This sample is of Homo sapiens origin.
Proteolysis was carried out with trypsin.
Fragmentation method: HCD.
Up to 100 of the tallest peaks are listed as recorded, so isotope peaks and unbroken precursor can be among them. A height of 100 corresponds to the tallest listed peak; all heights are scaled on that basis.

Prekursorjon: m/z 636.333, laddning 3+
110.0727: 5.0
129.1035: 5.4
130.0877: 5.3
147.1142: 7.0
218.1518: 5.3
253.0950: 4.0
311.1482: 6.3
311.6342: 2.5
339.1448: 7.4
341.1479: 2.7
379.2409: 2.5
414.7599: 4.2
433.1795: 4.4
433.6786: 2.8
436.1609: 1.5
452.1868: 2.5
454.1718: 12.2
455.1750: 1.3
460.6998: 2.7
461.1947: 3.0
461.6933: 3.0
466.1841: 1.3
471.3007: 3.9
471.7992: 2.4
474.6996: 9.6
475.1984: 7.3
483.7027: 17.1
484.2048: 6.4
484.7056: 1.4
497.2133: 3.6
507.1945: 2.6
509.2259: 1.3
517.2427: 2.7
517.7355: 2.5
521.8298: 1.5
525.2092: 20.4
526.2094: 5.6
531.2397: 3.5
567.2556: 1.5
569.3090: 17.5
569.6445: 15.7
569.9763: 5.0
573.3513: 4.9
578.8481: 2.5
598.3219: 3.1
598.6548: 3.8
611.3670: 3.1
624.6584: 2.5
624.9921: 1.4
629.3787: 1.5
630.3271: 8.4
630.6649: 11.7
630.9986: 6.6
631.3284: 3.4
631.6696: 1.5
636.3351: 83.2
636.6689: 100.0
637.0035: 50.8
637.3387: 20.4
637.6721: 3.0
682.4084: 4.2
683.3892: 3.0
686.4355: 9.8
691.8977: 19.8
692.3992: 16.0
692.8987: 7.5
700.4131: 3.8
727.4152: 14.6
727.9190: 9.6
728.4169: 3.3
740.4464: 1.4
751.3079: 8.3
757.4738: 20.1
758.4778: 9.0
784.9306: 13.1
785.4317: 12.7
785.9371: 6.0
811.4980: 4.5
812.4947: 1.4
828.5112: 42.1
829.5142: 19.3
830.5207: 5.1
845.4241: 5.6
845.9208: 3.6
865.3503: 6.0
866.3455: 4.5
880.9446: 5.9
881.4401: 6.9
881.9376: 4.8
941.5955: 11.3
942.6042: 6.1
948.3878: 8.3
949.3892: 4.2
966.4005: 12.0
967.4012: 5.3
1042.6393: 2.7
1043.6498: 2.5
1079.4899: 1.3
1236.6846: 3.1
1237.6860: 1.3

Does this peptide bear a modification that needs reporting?
No, none to report.

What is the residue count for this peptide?
19 residues in total.

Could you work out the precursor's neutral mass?
The value is 1905.977 Da, the product of (m/z − 1.00728) and 3.

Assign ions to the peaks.
110.0727	immonium H
129.1035	y1-H2O
130.0877	y1-NH3
147.1142	y1
218.1518	y2
253.0950	internal-HD
311.1482	a4
311.6342	b7(2+)
339.1448	b4
341.1479	internal-PEN
379.2409	y7(2+)
414.7599	y8(2+)
433.1795	b9(2+)
433.6786	b9(2+)+i
436.1609	b5-H2O
454.1718	b5
455.1750	b5+i
471.3007	y9(2+)
471.7992	y9(2+)+i
474.6996	b10-H2O(2+)
475.1984	b10-H2O(2+)+i
483.7027	b10(2+)
484.2048	b10(2+)+i
484.7056	b10(2+)+2i
497.2133	a6
507.1945	b6-H2O
521.8298	y10(2+)
525.2092	b6
526.2094	b6+i
531.2397	b11-H2O(2+)
567.2556	b12-NH3(2+)
569.3090	y16(3+)
569.6445	y16(3+)+i
569.9763	y16(3+)+2i
573.3513	y5
578.8481	y11(2+)
598.3219	y17(3+)
598.6548	y17(3+)+i
630.3271	precursor-H2O(3+)
630.6649	precursor-NH3(3+)
630.9986	precursor-NH3(3+)+i
631.3284	precursor-NH3(3+)+2i
636.3351	precursor(3+)
636.6689	precursor(3+)+i
637.0035	precursor(3+)+2i
637.3387	precursor(3+)+3i
683.3892	y13-NH3(2+)
686.4355	y6
691.8977	y13(2+)
692.3992	y13(2+)+i
692.8987	y13(2+)+2i
727.4152	y14(2+)
727.9190	y14(2+)+i
728.4169	y14(2+)+2i
740.4464	y7-NH3
751.3079	b8
757.4738	y7
758.4778	y7+i
784.9306	y15(2+)
785.4317	y15(2+)+i
785.9371	y15(2+)+2i
828.5112	y8
829.5142	y8+i
830.5207	y8+2i
845.4241	b17(2+)
845.9208	b17(2+)+i
865.3503	b9
880.9446	b18(2+)
881.4401	b18(2+)+i
881.9376	b18(2+)+2i
941.5955	y9
942.6042	y9+i
948.3878	b10-H2O
949.3892	b10-H2O+i
966.4005	b10
967.4012	b10+i
1042.6393	y10
1043.6498	y10+i
1079.4899	b11

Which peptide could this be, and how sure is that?
GGSHDAPENTLAAIRQAAK [0.99]